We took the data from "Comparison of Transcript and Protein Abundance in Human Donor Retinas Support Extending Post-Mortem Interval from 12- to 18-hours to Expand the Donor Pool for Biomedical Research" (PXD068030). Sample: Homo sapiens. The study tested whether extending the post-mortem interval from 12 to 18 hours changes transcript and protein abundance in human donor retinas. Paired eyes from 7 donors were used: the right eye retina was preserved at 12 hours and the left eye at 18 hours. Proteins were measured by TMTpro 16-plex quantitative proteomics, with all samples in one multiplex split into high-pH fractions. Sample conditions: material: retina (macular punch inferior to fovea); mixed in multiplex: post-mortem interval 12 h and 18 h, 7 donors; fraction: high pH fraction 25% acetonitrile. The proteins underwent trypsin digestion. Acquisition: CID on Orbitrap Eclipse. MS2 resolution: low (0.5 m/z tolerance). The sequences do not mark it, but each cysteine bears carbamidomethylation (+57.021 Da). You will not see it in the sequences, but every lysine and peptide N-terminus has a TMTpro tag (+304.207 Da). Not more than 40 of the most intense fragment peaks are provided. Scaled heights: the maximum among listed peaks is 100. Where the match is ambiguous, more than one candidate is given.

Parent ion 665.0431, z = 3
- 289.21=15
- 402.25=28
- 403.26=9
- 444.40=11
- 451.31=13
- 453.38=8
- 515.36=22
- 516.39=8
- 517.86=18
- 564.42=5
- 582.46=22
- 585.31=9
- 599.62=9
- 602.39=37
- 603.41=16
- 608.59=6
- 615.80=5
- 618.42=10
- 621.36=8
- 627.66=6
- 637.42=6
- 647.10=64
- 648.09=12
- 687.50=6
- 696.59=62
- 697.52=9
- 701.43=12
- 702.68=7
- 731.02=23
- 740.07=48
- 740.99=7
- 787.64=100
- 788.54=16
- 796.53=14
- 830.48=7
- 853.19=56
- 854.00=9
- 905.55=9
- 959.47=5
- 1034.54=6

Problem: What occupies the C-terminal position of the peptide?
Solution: R (arginine).

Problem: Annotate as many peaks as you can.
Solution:
  289.21 y(2) +NR
  402.25 y(3) +L
  515.36 y(4) +I
  602.39 y(5) +S
  701.43 y(6) +V
  830.48 y(7) +E
  959.47 y(8) +E
  618.42 b(3) +SLI
  905.55 b(6) +SSL
  453.38 b(6)²⁺
  1034.54 b(7) +E
  517.86 b(7)²⁺
  582.46 b(8)²⁺ +E
  647.10 b(9)²⁺ +E
  696.59 b(10)²⁺ +V
  740.07 b(11)²⁺ +S
  796.53 b(12)²⁺ +I
  853.19 b(13)²⁺ +L
  585.31 y(5)-NH3
  731.02 b(11)-H2O²⁺
  787.64 b(12)-H2O²⁺
  403.26 y(3)+i
  516.39 y(4)+i
  603.41 y(5)+i

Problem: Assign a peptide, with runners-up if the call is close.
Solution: SLISSLEEEVSILNR
ID confidence: 99%

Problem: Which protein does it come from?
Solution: Nuclear mitotic apparatus protein 1 (NUMA1, Q14980), residues 1225 to 1239.

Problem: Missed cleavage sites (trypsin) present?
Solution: Zero missed sites.

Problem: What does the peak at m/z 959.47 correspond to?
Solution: The ion y(8) gives the peak at m/z 959.47; it corresponds to the last 8 residues (EEVSILNR), charge 1+.

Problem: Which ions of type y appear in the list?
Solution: y2, y3, y4, y5, y6, y7 and y8.